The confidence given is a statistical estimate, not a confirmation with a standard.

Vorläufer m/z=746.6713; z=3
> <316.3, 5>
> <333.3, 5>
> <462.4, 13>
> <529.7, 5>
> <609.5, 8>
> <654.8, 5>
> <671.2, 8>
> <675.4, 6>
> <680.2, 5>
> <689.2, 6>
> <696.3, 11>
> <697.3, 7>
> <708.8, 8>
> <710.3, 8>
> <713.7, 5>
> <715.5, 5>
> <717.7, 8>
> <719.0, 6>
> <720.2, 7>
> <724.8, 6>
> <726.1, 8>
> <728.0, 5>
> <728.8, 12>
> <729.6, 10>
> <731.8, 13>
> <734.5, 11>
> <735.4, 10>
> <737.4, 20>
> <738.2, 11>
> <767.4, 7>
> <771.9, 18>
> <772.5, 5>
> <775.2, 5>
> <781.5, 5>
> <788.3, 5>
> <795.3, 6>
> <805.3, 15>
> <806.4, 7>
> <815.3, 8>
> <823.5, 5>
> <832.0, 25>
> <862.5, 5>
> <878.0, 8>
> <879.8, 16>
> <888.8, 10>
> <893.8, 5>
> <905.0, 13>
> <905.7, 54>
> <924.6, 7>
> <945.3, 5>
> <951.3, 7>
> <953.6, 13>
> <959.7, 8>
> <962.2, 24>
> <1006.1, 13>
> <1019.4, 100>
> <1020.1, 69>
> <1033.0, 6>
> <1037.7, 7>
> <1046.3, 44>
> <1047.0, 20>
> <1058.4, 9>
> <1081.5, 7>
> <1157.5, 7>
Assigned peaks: y2 = 333.3 | y5 = 696.3 | y6 = 767.4 | y9 = 1081.5 | y13++ = 717.7 | b7 = 805.3 | b8 = 862.5 | b10 = 1058.4 | b10++ = 529.7 | b11 = 1157.5 | b15++ = 771.9 | b16++ = 815.3 | b17++ = 888.8 | b18++ = 953.6 | b19++ = 1046.3 | b7-NH3 = 788.3 | b17-H2O++ = 879.8
Candidate peptides: {"DM[Oxidation]GQEEVGPVVGEQASFEWK": "90%"}
Modifications: oxidation on M2; Formula: C97H144N24O35S; Mass error: -1.2 ppm; Bonds covered: 10 of 19; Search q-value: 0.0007

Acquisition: Species in the dataset: Bathymodiolus thermophilus and Bathymodiolus azoricus. Conditions of this sample: material: gill tissue. The proteins were cleaved with trypsin. Fragments were measured at unit resolution, so match them within 0.5 m/z.